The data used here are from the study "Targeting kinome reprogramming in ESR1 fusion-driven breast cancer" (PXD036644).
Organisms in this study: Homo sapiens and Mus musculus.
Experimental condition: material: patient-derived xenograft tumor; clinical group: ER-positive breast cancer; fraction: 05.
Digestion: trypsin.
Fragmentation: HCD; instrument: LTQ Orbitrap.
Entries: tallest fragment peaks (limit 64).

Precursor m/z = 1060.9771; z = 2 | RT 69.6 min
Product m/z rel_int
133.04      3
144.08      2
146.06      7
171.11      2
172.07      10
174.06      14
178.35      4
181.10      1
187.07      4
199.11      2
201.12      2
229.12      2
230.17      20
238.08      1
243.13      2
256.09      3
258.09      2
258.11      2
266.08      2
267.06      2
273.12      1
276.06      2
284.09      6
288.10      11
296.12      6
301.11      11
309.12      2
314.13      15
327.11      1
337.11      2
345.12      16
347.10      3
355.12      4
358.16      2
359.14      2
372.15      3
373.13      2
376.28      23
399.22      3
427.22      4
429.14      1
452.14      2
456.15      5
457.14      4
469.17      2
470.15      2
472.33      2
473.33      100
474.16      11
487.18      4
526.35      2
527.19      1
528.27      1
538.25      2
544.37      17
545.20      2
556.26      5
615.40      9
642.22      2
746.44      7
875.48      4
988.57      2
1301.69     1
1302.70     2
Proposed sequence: (+42.01)-MNGEADC(+57.02)PTDLEMAAPK(+229.16)
Confidence: secure
Calculated mass: 2119.9427 Da
Share of listed intensity explained: 89%
Bonds covered: 13 of 16
Peak annotations: y2 at 473.33, y1 at 376.28, tag ion at 230.17, y3 at 544.37, b3 at 345.12, int. PTD at 314.13, b1 at 174.06, b4 at 474.16, int. NGE at 301.11, b2 at 288.10, int. NG at 172.07, y4 at 615.40, a1 at 146.06, y5 at 746.44, int. PTD-H2O at 296.12, int. PTDLE at 556.26, b4-H2O at 456.15, b4-NH3 at 457.14, y6 at 875.48, int. GE at 187.07, int. PTDL at 427.22, int. ADC(+57.02) at 347.10, imm C(cam) at 133.04, int. NGEA at 372.15, int. DC(+57.02) at 276.06, int. PT at 199.11, int. DLE at 358.16, int. GEA at 258.11, y10 isotope at 1302.70, y7 at 988.57, b5 at 545.20, int. C(+57.02)PT at 359.14, y3-H2O at 526.35, int. PT-CO at 171.11, int. GEAD at 373.13, int. DL at 229.12, int. LE at 243.13, b6-H2O at 642.22, int. C(+57.02)P at 258.09, int. DL-CO at 201.12, int. NG-CO at 144.08, b3-H2O at 327.11, b5-H2O at 527.19, int. PT-H2O at 181.10, y10 at 1301.69